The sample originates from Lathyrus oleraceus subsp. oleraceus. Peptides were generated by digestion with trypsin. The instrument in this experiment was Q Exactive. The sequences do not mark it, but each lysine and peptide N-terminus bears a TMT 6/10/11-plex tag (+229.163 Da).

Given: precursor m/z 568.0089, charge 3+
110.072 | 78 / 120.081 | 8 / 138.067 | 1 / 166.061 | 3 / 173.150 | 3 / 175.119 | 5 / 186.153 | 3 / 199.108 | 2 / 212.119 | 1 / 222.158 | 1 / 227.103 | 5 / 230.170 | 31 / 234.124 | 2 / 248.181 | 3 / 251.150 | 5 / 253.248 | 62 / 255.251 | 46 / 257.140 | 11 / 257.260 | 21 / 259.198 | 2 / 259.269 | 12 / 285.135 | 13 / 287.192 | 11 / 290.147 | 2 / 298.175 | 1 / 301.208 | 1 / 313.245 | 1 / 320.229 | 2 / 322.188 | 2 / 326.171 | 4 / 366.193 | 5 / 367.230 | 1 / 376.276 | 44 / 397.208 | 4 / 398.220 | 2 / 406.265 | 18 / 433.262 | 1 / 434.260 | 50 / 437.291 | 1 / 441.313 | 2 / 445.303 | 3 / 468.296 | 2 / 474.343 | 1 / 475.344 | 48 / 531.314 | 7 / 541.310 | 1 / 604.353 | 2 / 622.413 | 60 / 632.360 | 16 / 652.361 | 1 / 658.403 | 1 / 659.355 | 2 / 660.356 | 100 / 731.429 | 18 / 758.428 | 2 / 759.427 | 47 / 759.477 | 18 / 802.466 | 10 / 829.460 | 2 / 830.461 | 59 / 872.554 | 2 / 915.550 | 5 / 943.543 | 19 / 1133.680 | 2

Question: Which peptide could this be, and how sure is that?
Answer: GFPEVALHFVK (prob. 99%)

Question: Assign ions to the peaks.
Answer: 110.07 [imm(H)], 120.08 [imm(F)], 199.11 [internal PE-CO], 227.10 [internal PE], 230.17 [intact tag], 251.15 [internal LH], 257.14 [internal HF-CO], 259.20 [a1], 285.14 [internal HF], 287.19 [b1], 322.19 [internal ALH], 326.17 [internal PEV], 376.28 [y1], 397.21 [internal PEVA], 398.22 [internal LHF], 406.27 [a2], 434.26 [b2], 475.34 [y2], 531.31 [b3], 622.41 [y3], 632.36 [a4], 660.36 [b4], 731.43 [a5], 759.43 [b5], 759.48 [y4], 802.47 [a6], 830.46 [b6], 872.55 [y5], 915.55 [a7], 943.54 [b7]